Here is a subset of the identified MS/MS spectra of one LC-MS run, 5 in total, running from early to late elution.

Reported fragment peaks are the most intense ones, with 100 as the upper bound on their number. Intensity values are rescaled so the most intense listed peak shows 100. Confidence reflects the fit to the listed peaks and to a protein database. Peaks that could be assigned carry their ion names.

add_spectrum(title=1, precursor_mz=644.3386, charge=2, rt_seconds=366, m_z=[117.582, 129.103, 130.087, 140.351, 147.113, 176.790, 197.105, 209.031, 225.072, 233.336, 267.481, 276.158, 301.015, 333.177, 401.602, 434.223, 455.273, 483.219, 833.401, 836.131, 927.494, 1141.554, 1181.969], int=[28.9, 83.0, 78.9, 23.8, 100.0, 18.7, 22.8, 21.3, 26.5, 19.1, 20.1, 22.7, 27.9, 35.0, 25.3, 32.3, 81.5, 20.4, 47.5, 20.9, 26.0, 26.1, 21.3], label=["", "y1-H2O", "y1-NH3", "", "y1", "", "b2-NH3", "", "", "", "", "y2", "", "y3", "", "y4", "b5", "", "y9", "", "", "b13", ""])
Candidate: GRAAVPSGASTGEK, probability 0.90

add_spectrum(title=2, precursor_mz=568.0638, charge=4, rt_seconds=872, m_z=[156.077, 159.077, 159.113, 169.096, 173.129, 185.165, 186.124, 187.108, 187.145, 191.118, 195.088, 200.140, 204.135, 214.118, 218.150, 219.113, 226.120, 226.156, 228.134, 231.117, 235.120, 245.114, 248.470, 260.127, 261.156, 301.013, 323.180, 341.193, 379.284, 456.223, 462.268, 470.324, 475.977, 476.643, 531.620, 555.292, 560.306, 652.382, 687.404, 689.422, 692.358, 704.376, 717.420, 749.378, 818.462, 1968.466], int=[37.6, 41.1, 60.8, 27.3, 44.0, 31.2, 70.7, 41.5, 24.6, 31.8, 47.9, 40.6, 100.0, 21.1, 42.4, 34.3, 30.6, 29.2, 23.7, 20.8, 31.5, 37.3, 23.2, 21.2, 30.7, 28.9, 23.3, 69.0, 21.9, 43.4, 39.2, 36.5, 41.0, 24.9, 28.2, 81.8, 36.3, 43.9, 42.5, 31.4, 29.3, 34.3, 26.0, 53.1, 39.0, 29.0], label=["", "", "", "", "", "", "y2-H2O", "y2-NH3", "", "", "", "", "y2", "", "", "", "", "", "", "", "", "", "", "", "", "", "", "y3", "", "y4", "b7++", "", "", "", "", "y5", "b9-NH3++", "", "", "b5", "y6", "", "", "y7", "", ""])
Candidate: FERKKPHVNIGTIGHVDHGK, probability 0.90

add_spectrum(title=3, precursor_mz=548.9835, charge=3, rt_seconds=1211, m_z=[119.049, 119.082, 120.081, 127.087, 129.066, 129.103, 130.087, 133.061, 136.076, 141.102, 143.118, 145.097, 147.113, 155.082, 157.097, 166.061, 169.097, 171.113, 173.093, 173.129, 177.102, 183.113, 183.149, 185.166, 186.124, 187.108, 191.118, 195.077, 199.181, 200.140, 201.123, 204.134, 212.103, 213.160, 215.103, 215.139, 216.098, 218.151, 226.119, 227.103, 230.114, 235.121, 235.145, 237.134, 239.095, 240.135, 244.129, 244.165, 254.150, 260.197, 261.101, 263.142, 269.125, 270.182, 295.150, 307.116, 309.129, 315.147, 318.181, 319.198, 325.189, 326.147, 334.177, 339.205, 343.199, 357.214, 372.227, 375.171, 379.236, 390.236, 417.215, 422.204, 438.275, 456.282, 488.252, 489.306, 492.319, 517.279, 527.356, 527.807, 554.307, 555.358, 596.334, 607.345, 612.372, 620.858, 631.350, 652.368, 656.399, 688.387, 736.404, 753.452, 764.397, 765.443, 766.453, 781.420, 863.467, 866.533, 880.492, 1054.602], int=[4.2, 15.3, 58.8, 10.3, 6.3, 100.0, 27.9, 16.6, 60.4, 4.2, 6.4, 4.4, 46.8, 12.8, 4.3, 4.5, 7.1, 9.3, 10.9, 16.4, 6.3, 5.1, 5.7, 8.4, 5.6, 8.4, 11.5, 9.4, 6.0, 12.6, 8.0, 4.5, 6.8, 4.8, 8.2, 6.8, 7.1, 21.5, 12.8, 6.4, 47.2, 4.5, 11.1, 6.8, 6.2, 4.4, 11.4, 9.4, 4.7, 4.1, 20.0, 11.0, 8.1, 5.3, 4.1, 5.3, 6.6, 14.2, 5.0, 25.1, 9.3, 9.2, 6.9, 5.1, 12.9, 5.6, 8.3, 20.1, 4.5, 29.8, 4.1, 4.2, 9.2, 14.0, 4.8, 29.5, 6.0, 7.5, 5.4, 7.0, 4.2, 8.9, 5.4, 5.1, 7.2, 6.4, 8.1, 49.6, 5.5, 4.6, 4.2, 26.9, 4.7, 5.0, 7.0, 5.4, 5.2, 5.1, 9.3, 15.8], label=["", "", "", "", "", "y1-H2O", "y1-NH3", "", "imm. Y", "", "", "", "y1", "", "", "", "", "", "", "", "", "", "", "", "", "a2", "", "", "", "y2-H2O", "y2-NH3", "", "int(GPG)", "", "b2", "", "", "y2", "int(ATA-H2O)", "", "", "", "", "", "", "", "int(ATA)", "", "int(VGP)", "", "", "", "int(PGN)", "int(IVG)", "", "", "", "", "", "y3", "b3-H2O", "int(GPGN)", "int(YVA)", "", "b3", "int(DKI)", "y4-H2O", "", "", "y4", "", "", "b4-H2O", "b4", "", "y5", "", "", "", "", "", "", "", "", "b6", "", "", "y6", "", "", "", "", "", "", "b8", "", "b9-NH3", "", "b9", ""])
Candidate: VDKIVGPGNIYVATAK, probability 0.99

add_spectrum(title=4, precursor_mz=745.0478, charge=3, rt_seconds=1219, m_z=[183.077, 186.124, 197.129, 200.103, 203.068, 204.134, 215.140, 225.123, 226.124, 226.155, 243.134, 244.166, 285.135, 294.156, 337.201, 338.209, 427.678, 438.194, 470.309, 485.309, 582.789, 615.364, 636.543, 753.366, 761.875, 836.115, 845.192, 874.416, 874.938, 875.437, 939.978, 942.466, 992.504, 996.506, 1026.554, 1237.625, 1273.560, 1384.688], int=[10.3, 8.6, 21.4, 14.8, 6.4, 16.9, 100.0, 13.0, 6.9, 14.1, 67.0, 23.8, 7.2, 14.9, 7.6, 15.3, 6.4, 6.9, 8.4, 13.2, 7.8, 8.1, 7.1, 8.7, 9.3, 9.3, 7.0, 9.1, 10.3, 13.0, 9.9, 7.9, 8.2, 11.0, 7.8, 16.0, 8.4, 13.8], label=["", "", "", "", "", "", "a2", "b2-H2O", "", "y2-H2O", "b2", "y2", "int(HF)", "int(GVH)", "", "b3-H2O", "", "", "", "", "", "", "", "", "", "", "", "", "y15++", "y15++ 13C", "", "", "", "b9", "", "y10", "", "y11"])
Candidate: ELLEAGVHFGHQTNRWNPK, probability 0.90

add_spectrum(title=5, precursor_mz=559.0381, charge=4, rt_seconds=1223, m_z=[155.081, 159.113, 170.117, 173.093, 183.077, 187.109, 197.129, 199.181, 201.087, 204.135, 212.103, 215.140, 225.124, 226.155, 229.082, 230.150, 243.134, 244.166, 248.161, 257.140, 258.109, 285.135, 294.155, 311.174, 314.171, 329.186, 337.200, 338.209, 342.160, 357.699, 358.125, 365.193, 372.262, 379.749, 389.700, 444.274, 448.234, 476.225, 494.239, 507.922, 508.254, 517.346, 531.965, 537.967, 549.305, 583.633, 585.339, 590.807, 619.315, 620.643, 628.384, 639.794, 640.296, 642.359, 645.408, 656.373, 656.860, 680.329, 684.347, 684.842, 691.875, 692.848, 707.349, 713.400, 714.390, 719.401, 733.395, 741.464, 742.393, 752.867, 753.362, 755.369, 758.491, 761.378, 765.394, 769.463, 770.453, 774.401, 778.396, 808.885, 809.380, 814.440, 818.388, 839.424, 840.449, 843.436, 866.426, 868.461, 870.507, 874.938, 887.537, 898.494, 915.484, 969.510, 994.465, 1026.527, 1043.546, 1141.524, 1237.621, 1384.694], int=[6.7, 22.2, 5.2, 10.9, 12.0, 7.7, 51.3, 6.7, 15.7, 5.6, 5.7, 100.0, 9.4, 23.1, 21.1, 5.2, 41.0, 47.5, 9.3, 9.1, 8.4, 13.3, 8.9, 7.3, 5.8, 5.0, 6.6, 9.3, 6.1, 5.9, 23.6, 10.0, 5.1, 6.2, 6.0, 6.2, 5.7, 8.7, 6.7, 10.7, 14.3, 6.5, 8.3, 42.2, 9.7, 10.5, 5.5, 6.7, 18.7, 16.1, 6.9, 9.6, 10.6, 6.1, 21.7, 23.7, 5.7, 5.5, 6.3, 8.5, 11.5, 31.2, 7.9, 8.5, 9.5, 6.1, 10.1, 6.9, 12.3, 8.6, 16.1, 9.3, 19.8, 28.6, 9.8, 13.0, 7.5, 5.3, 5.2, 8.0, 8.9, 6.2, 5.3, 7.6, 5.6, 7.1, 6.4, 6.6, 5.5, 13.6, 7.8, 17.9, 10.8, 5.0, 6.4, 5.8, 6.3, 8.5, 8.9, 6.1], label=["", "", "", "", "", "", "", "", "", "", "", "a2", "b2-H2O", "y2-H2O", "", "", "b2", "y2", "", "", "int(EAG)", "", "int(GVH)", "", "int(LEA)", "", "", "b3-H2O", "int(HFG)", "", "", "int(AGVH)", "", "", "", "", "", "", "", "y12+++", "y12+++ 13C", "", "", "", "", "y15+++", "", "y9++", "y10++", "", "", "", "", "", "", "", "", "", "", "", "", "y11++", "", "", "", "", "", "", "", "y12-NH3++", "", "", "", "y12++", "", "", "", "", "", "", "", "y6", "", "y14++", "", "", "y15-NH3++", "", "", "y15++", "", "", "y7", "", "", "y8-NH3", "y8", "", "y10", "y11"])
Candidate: ELLEAGVHFGHQTNRWNPK, probability 0.99

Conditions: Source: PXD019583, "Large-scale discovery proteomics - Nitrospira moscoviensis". This sample is of Nitrospira moscoviensis origin. Recorded for this sample: strain: M-1; genome: NZ_CP011801.1; material: cells; medium: NOB mineral salts medium with nitrite; setting: membrane bioreactor, steady state; extract: membrane protein fraction (DDM solubilised). Protease: trypsin. Instrument = Q Exactive.